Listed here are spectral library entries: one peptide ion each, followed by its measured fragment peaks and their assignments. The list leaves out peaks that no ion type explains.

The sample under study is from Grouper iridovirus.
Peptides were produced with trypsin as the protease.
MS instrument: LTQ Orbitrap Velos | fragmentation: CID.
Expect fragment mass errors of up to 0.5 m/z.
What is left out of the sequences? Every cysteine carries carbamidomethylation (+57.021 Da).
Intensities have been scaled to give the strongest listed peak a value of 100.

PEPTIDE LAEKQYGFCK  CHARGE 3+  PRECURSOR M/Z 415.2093
<peak mz="129.16" i="3"/> = y1-H2O+
<peak mz="157.11" i="11"/> = a2+
<peak mz="185.09" i="17"/> = b2+
<peak mz="314.39" i="2"/> = b3+
<peak mz="337.79" i="4"/> = y5++
<peak mz="367.23" i="4"/> = b6++
<peak mz="395.88" i="4"/> = b7++
<peak mz="442.41" i="2"/> = b4+
<peak mz="454.27" i="8"/> = y3+
<peak mz="511.32" i="15"/> = y4+
<peak mz="512.28" i="3"/> = y4+ isotope
<peak mz="521.34" i="31"/> = y8-H2O++
<peak mz="530.34" i="100"/> = y8++
<peak mz="566.08" i="100"/> = y9++
<peak mz="674.40" i="3"/> = y5+
Confidence: 0.99

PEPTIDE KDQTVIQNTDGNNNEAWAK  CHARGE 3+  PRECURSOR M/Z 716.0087
<peak mz="218.28" i="18"/> = y2+
<peak mz="404.26" i="37"/> = y3+
<peak mz="475.39" i="28"/> = y4+
<peak mz="502.66" i="18"/> = y9++
<peak mz="515.01" i="31"/> = b9++
<peak mz="572.40" i="100"/> = b5+ or b10++
<peak mz="610.46" i="24"/> = y11++
<peak mz="667.58" i="30"/> = y12++
<peak mz="685.46" i="79"/> = b6+
<peak mz="686.41" i="27"/> = b6+ isotope
<peak mz="731.51" i="18"/> = y13++
<peak mz="788.00" i="67"/> = y14++
<peak mz="813.56" i="35"/> = b7+
<peak mz="832.54" i="22"/> = y7+
<peak mz="927.71" i="20"/> = b8+
<peak mz="965.23" i="53"/> = b17++
<peak mz="1000.83" i="29"/> = b18++ or y18-H2O++
<peak mz="1118.65" i="23"/> = y10+
<peak mz="1119.70" i="16"/> = y10+ isotope
Confidence: 0.99

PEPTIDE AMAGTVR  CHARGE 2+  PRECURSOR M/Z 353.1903
<peak mz="175.09" i="10"/> = y1+ or a2+
<peak mz="203.09" i="11"/> = b2+
<peak mz="344.25" i="100"/> = p-H2O++
<peak mz="503.37" i="31"/> = y5+
<peak mz="504.26" i="2"/> = y5+ isotope
Confidence: 0.95

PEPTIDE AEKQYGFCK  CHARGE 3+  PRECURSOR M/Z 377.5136
<peak mz="173.05" i="13"/> = a2+
<peak mz="201.03" i="11"/> = b2+
<peak mz="256.18" i="5"/> = y4++
<peak mz="307.19" i="6"/> = y2+
<peak mz="337.87" i="13"/> = y5++
<peak mz="339.22" i="6"/> = b6++
<peak mz="371.78" i="15"/> = p-H2O+++
<peak mz="454.27" i="17"/> = y3+
<peak mz="455.26" i="6"/> = y3+ isotope
<peak mz="457.31" i="12"/> = b4+
<peak mz="465.99" i="100"/> = y7++
<peak mz="511.28" i="27"/> = y4+
<peak mz="512.34" i="9"/> = y4+ isotope
<peak mz="530.51" i="39"/> = y8++
Confidence: 0.99